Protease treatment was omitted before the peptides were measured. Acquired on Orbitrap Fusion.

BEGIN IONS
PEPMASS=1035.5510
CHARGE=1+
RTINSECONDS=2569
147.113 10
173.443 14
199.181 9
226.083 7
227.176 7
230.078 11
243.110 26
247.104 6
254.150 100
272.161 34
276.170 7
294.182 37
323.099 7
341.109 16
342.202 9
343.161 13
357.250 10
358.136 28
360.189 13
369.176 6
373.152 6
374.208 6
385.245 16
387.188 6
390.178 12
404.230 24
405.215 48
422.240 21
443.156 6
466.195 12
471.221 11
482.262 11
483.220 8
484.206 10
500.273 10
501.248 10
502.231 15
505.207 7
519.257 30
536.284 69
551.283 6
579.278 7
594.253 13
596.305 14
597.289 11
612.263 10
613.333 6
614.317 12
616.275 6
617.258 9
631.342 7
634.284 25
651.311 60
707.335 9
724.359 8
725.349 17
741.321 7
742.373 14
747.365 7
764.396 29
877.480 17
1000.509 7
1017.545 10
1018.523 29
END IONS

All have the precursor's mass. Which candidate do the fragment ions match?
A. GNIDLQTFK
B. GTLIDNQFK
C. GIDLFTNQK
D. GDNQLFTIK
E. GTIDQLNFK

Option B. Series b and y, matched ions: 3 for A, 12 for B, 1 for C, 1 for D and 7 for E.

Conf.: 99%
Annotation: y1 (147.113); y2 (294.182); y3 (422.240); y4 (536.284); y5 (651.311); y6 (764.396); y7 (877.480); b3 (272.161); b4 (385.245); b5 (500.273); b6 (614.317); b7 (742.373); y2-H2O (276.170); y3-H2O (404.230); y4-NH3 (519.257); y5-NH3 (634.284); y6-NH3 (747.365); b5-H2O (482.262); b6-H2O (596.305); b6-NH3 (597.289); b7-H2O (724.359); b7-NH3 (725.349); a4 (357.250); p-H2O (1017.545); p-NH3 (1018.523); internal-LI-CO (199.181); internal-LI (227.176); internal-DN (230.078); internal-NQ (243.110); internal-LID (342.202); internal-IDN (343.161); internal-DNQ (358.136); internal-NQF (390.178); internal-IDNQ (471.221); internal-DNQF (505.207)